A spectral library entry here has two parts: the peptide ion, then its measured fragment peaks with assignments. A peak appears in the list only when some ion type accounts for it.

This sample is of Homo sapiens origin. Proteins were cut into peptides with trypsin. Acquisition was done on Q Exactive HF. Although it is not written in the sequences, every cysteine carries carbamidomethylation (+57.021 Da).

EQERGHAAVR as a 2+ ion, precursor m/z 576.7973
175.119 [84] (y1)
240.099 [13] (b2-H2O)
383.725 [42] (y7++)
404.689 [32] (b7++)
416.260 [18] (y4)
440.208 [32] (b8++)
512.274 [33] (y9++)
553.323 [11] (y5)
567.791 [100] (precursor-H2O++)
610.342 [33] (y6)
878.451 [14] (y8-NH3)
950.485 [17] (a9)
978.482 [16] (b9)
Confidence in the match: 0.99

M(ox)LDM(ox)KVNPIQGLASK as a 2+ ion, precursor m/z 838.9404
129.102 [64] (y1-H2O)
233.131 [47] (a2)
234.145 [77] (y2)
261.126 [21] (b2)
305.181 [54] (y3)
376.153 [25] (b3)
459.191 [14] (b4-CH4SO)
475.285 [67] (y5)
586.323 [19] (y6-NH3)
603.344 [23] (y6)
651.361 [15] (y12++)
708.877 [16] (y13++)
813.483 [100] (y8)
927.531 [95] (y9)
1026.592 [70] (y10)
1154.673 [24] (y11)
Confidence in the match: 0.99

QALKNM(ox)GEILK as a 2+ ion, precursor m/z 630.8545
129.102 [100] (y1-H2O)
130.086 [32] (y1-NH3)
147.113 [60] (y1)
172.108 [9] (a2)
182.092 [10] (b2-H2O)
200.103 [25] (b2)
242.185 [8] (y2-H2O)
260.196 [37] (y2)
295.176 [7] (b3-H2O)
313.185 [10] (b3)
424.254 [20] (b4-NH3)
621.846 [41] (precursor-H2O++)
622.340 [59] (precursor-NH3++)
820.423 [21] (y7)
948.506 [20] (y8)
984.468 [8] (b9-NH3)
997.602 [11] (y9-CH4SO)
1061.591 [11] (y9)
Confidence in the match: 0.99